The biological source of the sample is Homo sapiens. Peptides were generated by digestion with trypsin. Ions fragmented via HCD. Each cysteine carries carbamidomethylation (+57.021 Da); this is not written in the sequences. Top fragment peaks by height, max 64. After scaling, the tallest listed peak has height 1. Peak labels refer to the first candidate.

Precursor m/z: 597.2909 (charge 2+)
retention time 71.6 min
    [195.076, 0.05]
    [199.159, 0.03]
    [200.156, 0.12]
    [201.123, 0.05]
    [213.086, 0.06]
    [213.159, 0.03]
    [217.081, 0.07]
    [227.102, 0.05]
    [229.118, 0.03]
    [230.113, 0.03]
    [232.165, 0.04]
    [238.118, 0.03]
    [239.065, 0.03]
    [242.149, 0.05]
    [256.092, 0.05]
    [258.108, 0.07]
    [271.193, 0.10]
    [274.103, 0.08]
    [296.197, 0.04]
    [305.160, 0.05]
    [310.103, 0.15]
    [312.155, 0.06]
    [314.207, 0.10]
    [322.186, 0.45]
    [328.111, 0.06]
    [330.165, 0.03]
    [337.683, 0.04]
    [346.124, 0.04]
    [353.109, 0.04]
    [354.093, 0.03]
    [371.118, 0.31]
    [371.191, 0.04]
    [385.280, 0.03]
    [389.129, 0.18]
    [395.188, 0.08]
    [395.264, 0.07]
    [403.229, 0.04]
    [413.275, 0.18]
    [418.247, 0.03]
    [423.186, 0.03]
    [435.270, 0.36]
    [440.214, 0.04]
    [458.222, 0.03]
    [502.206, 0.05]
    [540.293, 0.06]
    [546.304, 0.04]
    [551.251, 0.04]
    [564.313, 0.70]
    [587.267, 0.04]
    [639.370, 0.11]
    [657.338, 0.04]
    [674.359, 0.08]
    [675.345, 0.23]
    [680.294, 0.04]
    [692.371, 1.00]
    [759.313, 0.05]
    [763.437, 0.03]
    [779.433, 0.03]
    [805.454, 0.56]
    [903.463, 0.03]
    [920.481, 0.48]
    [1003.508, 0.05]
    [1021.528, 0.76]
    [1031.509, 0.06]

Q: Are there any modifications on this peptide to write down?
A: Yes, the following: carbamylation on the N-terminus.

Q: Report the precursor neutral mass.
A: Mass (neutral) 1192.567 Da, computed as (m/z − 1.00728) × 2.

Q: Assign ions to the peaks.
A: {"692.37": "y5", "1021.53": "y8", "564.31": "y4", "805.45": "y6", "920.48": "y7", "322.19": "y2", "435.27": "y3", "371.12": "b3-H2O", "675.35": "y5-NH3", "389.13": "b3", "674.36": "y5-H2O", "274.10": "b2", "217.08": "internal-TD", "258.11": "internal-QE", "312.16": "internal-TDL-H2O", "256.09": "b2-H2O", "305.16": "y2-NH3", "201.12": "internal-DL-CO", "759.31": "b6", "242.15": "internal-LQ", "546.30": "y4-H2O", "337.68": "y5-H2O(2+)", "371.19": "internal-LQE", "403.23": "y6(2+)", "418.25": "y3-NH3", "230.11": "internal-QE-CO", "903.46": "y7-NH3", "229.12": "internal-DL", "330.17": "internal-TDL", "458.22": "internal-TDLQ"}

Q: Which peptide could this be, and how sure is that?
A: (carb)-ETDLQELFR
Reliability: 0.99

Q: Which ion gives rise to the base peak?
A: Peak at m/z 692.371, assigned y5: the last 5 residues (QELFR), charge 1+.

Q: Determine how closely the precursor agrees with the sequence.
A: Calculated m/z: 597.2935; error: -4.3 ppm.